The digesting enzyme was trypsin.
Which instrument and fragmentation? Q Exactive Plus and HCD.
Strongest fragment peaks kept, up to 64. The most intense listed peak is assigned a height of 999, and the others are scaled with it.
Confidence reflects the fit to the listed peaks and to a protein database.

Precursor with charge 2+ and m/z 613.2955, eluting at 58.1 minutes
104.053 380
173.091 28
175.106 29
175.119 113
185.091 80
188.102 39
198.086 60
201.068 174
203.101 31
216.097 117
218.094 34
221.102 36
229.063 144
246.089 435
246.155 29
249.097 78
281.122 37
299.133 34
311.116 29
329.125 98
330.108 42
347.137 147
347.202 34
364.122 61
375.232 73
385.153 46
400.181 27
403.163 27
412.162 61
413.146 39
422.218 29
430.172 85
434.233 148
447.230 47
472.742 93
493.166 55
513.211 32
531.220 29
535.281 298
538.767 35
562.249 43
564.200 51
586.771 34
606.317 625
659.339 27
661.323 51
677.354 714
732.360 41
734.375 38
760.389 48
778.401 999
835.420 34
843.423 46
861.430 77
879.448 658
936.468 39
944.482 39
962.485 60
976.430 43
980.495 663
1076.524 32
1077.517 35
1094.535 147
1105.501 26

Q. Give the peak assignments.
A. 175.119 [y1] | 246.155 [y2] | 347.202 [y3] | 434.233 [y4] | 535.281 [y5] | 606.317 [y6] | 677.354 [y7] | 778.401 [y8] | 879.448 [y9] | 980.495 [y10] | 1094.535 [y11] | 246.089 [b2] | 347.137 [b3] | 659.339 [y7-H2O] | 760.389 [y8-H2O] | 861.430 [y9-H2O] | 962.485 [y10-H2O] | 1076.524 [y11-H2O] | 1077.517 [y11-NH3] | 538.767 [y11-H2O++] | 229.063 [b2-NH3] | 329.125 [b3-H2O] | 330.108 [b3-NH3] | 430.172 [b4-H2O] | 531.220 [b5-H2O] | 218.094 [a2] | 173.091 [internal TA] | 175.106 [internal TT-CO] | 185.091 [internal TT-H2O] | 188.102 [internal NT-CO] | 198.086 [internal NT-H2O] | 203.101 [internal TT] | 216.097 [internal NT] | 104.053 [immonium M]

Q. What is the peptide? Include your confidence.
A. MNTTTAATSTAR - 0.99

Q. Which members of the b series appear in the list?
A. b2 and b3.